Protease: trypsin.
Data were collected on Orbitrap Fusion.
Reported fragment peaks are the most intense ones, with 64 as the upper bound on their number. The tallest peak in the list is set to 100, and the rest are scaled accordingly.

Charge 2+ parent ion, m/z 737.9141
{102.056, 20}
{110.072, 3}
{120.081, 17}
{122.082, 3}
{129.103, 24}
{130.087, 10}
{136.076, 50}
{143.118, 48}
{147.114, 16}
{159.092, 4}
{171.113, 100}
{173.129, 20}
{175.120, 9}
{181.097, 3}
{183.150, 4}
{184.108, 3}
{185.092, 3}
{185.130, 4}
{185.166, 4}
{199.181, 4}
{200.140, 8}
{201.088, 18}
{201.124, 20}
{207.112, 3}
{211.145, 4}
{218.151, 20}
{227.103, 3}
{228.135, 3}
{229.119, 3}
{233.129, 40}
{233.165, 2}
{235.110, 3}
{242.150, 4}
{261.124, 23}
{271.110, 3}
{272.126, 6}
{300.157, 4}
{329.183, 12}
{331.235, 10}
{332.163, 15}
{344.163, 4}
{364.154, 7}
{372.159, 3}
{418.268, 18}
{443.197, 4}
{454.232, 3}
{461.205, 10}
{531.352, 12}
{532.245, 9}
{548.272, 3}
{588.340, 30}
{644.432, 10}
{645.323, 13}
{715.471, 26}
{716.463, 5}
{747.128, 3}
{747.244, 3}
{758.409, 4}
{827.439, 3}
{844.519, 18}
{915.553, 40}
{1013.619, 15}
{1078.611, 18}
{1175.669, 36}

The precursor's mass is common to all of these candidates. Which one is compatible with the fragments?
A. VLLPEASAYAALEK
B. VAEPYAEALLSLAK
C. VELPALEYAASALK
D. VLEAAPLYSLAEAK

B.

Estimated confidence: confident, 99%
Peak annotations: 147.114 y1; 218.151 y2; 331.235 y3; 418.268 y4; 531.352 y5; 644.432 y6; 715.471 y7; 844.519 y8; 915.553 y9; 1078.611 y10; 1175.669 y11; 588.340 y11++; 171.113 b2; 300.157 b3; 129.103 y1-H2O; 130.087 y1-NH3; 200.140 y2-H2O; 201.124 y2-NH3; 143.118 a2; 185.130 internal AL; 201.088 internal AE; 207.112 internal YA-CO; 227.103 internal EP; 233.129 internal PY-CO; 235.110 internal YA; 261.124 internal PY; 272.126 internal AEA; 332.163 internal PYA; 364.154 internal YAE; 461.205 internal AEPY; 532.245 internal PYAEA; 645.323 internal PYAEAL; 102.056 immonium E; 136.076 immonium Y